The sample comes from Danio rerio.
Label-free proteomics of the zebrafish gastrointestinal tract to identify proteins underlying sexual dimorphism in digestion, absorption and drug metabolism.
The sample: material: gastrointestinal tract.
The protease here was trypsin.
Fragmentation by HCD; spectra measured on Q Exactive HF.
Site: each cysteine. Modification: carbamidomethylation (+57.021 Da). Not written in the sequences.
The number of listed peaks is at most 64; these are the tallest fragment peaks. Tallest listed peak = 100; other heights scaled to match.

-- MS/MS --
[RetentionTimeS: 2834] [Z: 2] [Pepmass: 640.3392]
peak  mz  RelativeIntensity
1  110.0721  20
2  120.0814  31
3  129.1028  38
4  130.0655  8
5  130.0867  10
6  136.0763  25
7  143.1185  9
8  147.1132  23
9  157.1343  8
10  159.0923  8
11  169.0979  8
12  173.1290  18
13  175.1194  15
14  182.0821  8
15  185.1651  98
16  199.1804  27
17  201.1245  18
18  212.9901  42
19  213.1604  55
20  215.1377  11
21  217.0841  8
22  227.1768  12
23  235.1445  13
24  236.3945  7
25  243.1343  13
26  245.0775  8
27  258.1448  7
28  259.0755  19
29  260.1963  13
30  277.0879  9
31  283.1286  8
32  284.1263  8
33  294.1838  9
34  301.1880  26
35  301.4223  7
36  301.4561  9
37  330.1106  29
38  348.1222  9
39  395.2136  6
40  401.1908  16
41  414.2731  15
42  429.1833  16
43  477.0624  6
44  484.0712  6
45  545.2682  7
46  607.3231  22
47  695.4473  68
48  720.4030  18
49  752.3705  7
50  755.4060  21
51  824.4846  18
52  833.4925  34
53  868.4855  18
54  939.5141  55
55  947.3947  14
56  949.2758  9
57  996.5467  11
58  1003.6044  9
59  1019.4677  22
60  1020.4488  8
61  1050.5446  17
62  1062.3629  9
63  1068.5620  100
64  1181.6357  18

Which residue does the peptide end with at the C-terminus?
Lysine, written K.

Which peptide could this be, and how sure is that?
EM[+15.9949]AVLIAQNFK [99%]

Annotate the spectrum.
120.0814 Imm-F; 129.1028 y1-H2O; 130.0867 y1-NH3; 147.1132 y1; 259.0755 b2-H2O; 277.0879 b2; 284.1263 b3-CH4SO; 294.1838 y2; 330.1106 b3-H2O; 348.1222 b3; 429.1833 b4-H2O; 607.3231 y5; 720.4030 y6; 833.4925 y7; 1003.6044 y9
Likely interfering peptide: VLEDEPALLGPK (2+), giving 213.1604 b2; 301.1880 y3; 414.2731 y4; 695.4473 y7; 939.5141 y9; 1068.5620 y10